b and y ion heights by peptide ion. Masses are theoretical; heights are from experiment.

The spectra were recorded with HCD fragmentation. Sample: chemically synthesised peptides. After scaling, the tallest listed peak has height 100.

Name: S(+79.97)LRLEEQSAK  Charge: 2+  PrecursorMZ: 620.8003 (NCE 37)
	147.113: 100 <y1>
	218.150: 66 <y2>
	305.182: 52 <y3>
	433.241: 14 <y4>
	480.759: 10 <y8^2>
	537.301: 65 <y9^2>
	562.283: 14 <y5>
	691.326: 8 <y6>
	804.410: 17 <y7>
	808.360: 8 <b6>

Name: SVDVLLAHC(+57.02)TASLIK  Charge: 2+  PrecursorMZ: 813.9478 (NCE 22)
	147.113: 29 <y1>
	260.197: 26 <y2>
	302.135: 19 <b3>
	373.281: 8 <y3>
	401.203: 37 <b4>
	460.313: 16 <y4>
	500.766: 7 <y9^2>
	514.287: 41 <b5>
	531.350: 6 <y5>
	557.308: 12 <y10^2>
	613.850: 18 <y11^2>
	627.371: 29 <b6>
	627.811: 16 <b12^2>
	632.398: 12 <y6>
	663.384: 58 <y12^2>
	684.353: 14 <b13^2>
	698.408: 26 <b7>
	720.898: 54 <y13^2>
	740.895: 14 <b14^2>
	792.428: 46 <y7>
	835.467: 17 <b8>
	929.487: 100 <y8>
	995.498: 8 <b9>
	1000.524: 94 <y9>
	1096.546: 9 <b10>
	1113.609: 54 <y10>
	1167.583: 15 <b11>
	1226.693: 25 <y11>
	1254.615: 8 <b12>
	1367.699: 27 <b13>
	1480.783: 39 <b14>

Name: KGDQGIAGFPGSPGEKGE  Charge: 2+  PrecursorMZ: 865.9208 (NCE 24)
	186.124: 2 <b2>
	301.151: 15 <b3>
	333.177: 20 <y3>
	429.209: 3 <b4>
	462.219: 2 <y4>
	486.231: 2 <b5>
	519.241: 2 <y5>
	599.315: 16 <b6>
	616.294: 48 <y6>
	635.315: 2 <b14^2>
	670.352: 13 <b7>
	703.326: 6 <y7>
	727.373: 5 <b8>
	760.347: 2 <y8>
	763.884: 5 <b16^2>
	792.394: 16 <b17^2>
	801.873: 5 <y17^2>
	857.400: 100 <y9>
	874.442: 59 <b9>
	971.495: 2 <b10>
	1004.468: 4 <y10>
	1028.516: 4 <b11>
	1061.490: 10 <y11>
	1115.548: 29 <b12>
	1132.527: 12 <y12>
	1245.611: 2 <y13>
	1302.632: 2 <y14>
	1398.665: 6 <b15>
	1430.691: 1 <y15>

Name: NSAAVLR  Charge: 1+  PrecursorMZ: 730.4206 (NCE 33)
	175.119: 80 <y1>
	202.082: 14 <b2>
	273.119: 41 <b3>
	288.203: 13 <y2>
	344.156: 100 <b4>
	443.225: 42 <b5>
	529.346: 6 <y5>

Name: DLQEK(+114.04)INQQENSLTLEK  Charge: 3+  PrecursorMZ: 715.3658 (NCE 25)
	147.113: 19 <y1>
	229.118: 60 <b2>
	276.155: 20 <y2>
	357.177: 35 <b3>
	389.239: 22 <y3>
	478.246: 4 <b7^2>
	486.219: 23 <b4>
	490.287: 40 <y4>
	531.277: 12 <y9^2>
	542.275: 20 <b8^2>
	595.307: 24 <y10^2>
	603.371: 17 <y5>
	606.304: 8 <b9^2>
	652.328: 31 <y11^2>
	670.826: 5 <b10^2>
	690.403: 30 <y6>
	708.870: 21 <y12^2>
	727.847: 25 <b11^2>
	728.357: 39 <b5>
	804.446: 81 <y7>
	829.939: 71 <y13^2>
	841.441: 34 <b6>
	878.429: 3 <b14^2>
	894.460: 88 <y14^2>
	933.489: 100 <y8>
	955.484: 15 <b7>
	958.490: 59 <y15^2>
	1061.547: 57 <y9>
	1083.543: 11 <b8>
	1189.606: 13 <y10>
	1303.649: 21 <y11>
	1416.733: 6 <y12>

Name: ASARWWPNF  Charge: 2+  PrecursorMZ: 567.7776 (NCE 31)
	159.076: 3 <b2>
	166.086: 11 <y1>
	230.114: 3 <b3>
	280.129: 9 <y2>
	377.182: 45 <y3>
	379.690: 4 <b6^2>
	386.215: 7 <b4>
	428.217: 8 <b7^2>
	485.238: 2 <b8^2>
	572.294: 14 <b5>
	758.373: 100 <b6>
	969.469: 15 <b8>
	976.479: 4 <y7>

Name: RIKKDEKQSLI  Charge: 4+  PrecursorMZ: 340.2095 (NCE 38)
	132.102: 100 <y1>
	214.475: 5 <b5^3>
	263.695: 26 <b4^2>
	270.192: 61 <b2>
	300.187: 5 <b7^3>
	321.208: 24 <b5^2>
	385.730: 20 <b6^2>
	398.287: 77 <b3>
	449.777: 40 <b7^2>
	513.806: 8 <b8^2>
	526.382: 28 <b4>
	557.322: 4 <b9^2>
	641.409: 56 <b5>
	770.452: 37 <b6>
	898.547: 12 <b7>

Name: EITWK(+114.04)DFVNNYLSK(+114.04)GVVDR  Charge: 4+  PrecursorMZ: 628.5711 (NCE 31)
	175.119: 20 <y1>
	243.134: 22 <b2>
	290.146: 20 <y2>
	344.182: 4 <b3>
	389.214: 56 <y3>
	394.225: 14 <y6^2>
	437.741: 27 <y7^2>
	488.283: 17 <y4>
	494.283: 20 <y8^2>
	545.304: 100 <y5>
	575.814: 24 <y9^2>
	632.836: 22 <y10^2>
	661.341: 15 <y15^3>
	689.857: 47 <y11^2>
	723.368: 11 <y16^3>
	739.392: 25 <y12^2>
	757.050: 20 <y17^3>
	787.442: 26 <y6>
	812.926: 14 <y13^2>
	870.439: 28 <y14^2>
	874.474: 85 <y7>
	983.987: 6 <b14^2>
	987.558: 35 <y8>
	991.508: 16 <y15^2>
	1150.621: 13 <y9>

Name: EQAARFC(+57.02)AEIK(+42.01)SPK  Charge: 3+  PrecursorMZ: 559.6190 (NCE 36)
	147.113: 22 <y1>
	244.166: 93 <y2>
	258.108: 8 <b2>
	307.697: 4 <y5^2>
	331.198: 61 <y3>
	400.183: 1 <b4>
	501.303: 43 <y4>
	614.387: 37 <y5>
	639.337: 18 <y10^2>
	674.856: 45 <y11^2>
	710.374: 100 <y12^2>
	743.430: 26 <y6>
	774.404: 6 <y13^2>
	814.467: 24 <y7>
	934.420: 1 <b8>
	974.498: 6 <y8>
	1121.566: 5 <y9>

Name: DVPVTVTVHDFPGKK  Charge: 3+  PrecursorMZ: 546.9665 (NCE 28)
	147.113: 12 <y1>
	215.103: 20 <b2>
	414.722: 5 <y7^2>
	429.282: 7 <y4>
	514.780: 7 <y9^2>
	564.314: 5 <y10^2>
	576.350: 7 <y5>
	614.838: 61 <y11^2>
	664.372: 20 <y12^2>
	691.377: 7 <y6>
	712.898: 100 <y13^2>
	828.436: 7 <y7>
	927.505: 2 <y8>
	1028.552: 5 <y9>
	1228.668: 2 <y11>

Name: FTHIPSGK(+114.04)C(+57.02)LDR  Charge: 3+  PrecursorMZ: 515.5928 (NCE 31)
	175.119: 25 <y1>
	249.123: 9 <b2>
	282.134: 7 <y4^2>
	290.146: 17 <y2>
	386.182: 50 <b3>
	403.230: 26 <y3>
	431.714: 12 <y6^2>
	491.759: 7 <b8^2>
	499.266: 42 <b4>
	523.756: 65 <y8^2>
	563.261: 100 <y4>
	580.298: 16 <y9^2>
	648.828: 10 <y10^2>
	683.351: 6 <b6>
	699.351: 5 <y11^2>
	805.398: 7 <y5>
	862.420: 11 <y6>
	949.452: 10 <y7>
	1046.505: 32 <y8>